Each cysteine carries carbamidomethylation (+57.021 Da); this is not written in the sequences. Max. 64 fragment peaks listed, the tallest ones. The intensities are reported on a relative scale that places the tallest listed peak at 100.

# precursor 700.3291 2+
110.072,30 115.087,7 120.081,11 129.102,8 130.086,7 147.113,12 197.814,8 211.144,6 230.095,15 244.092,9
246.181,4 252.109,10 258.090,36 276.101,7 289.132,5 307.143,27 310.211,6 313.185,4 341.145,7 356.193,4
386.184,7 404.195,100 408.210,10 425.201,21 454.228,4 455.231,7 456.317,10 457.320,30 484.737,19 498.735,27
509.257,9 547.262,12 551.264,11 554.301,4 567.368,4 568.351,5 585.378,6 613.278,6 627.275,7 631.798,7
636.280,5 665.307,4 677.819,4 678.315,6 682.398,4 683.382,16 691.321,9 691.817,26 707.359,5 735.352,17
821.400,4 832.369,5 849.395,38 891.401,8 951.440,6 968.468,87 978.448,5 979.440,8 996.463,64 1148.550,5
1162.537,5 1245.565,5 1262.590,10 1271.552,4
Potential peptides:
1. HNRTPENFPCK, confident
Modified residues: only the fixed ones
Formula: C59H90N20O18S
Calculated monoisotopic mass: 1398.6463 Da
Precursor error: -1.9 ppm
Bond coverage: 9 of 10
From protein: Plasminogen (PLG, P00747)
Protein positions: 307-317
Labelled peaks:
m/z 147.113: y1
m/z 307.143: y2
m/z 404.195: y3
m/z 551.264: y4
m/z 665.307: y5
m/z 891.401: y7
m/z 1148.550: y9
m/z 1262.590: y10
m/z 631.798: y10^2
m/z 252.109: b2
m/z 408.210: b3
m/z 509.257: b4
m/z 735.352: b6
m/z 849.395: b7
m/z 425.201: b7^2
m/z 996.463: b8
m/z 498.735: b8^2
m/z 547.262: b9^2
m/z 627.275: b10^2
m/z 129.102: y1-H2O
m/z 130.086: y1-NH3
m/z 289.132: y2-H2O
m/z 386.184: y3-H2O
m/z 1245.565: y10-NH3
m/z 832.369: b7-NH3
m/z 978.448: b8-H2O
m/z 979.440: b8-NH3
m/z 707.359: a6
m/z 821.400: a7
m/z 968.468: a8
m/z 691.321: p-H2O^2
m/z 691.817: p-NH3^2
m/z 230.095: internal PC-CO
m/z 244.092: internal EN
m/z 258.090: internal PC
m/z 341.145: internal PEN
m/z 110.072: Imm-H
m/z 120.081: Imm-F

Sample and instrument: The sample analysed here came from Homo sapiens. Sample details: strain: HEK293; material: cells; extract: total proteome; method: SILAC labelling; fraction: 08. Fragment ions were generated by HCD.